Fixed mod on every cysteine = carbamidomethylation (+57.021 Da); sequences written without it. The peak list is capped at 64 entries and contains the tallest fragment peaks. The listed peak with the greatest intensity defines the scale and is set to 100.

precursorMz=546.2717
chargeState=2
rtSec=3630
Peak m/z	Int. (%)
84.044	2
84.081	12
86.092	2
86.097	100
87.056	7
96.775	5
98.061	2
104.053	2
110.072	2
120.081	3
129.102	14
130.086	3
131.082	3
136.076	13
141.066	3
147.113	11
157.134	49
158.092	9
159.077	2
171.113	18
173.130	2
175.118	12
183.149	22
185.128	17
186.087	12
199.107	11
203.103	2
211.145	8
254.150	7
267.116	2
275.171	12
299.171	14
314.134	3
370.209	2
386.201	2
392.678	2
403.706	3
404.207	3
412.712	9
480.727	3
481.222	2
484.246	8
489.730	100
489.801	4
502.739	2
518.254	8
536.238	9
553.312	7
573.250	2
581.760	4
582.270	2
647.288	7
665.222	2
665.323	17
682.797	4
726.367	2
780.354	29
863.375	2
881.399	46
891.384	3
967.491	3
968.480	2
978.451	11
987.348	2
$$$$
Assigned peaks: 147.113 is y1 +K, 275.171 is y3 +GA, 404.207 is y4 +E, 518.254 is y5 +N, 665.323 is y6 +F, 780.354 is y7 +D, 881.399 is y8 +T, 978.451 is y9 +P, 489.730 is y9++, 211.145 is b2 +LP, 129.102 is y1-H2O, 130.086 is y1-NH3, 386.201 is y4-H2O, 480.727 is y9-H2O++, 481.222 is y9-NH3++, 183.149 is a2, 171.113 is internal PT-CO, 199.107 is internal PT, 314.134 is internal PTD, 84.044 is immonium E-H2O, 84.081 is immonium K-NH3, 86.097 is immonium L/I, 87.056 is immonium N, 120.081 is immonium F
Putative peptide: LPTDFNEGAK - secure
Modified residues: none
Calculated mass: 1090.5295 Da
Explained intensity: 65%
Source protein: Ferrichrome outer membrane transporter/phage receptor (fhuA, P06971)
Position in protein: 295-304
Measured neutral mass: 1090.529 Da

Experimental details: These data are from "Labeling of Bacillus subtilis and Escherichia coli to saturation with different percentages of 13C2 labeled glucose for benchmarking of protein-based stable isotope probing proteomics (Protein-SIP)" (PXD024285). Organisms in this study: Escherichia coli and Bacillus subtilis subsp. subtilis 6051-HGW. Sample details: strain: K12; material: cells; medium: M9 minimal medium with glucose; treatment: glucose-2-13C labeling; dose: 0% 13C2 glucose (natural abundance). Digest: trypsin. Acquisition details: instrument Q Exactive Plus, fragmentation HCD.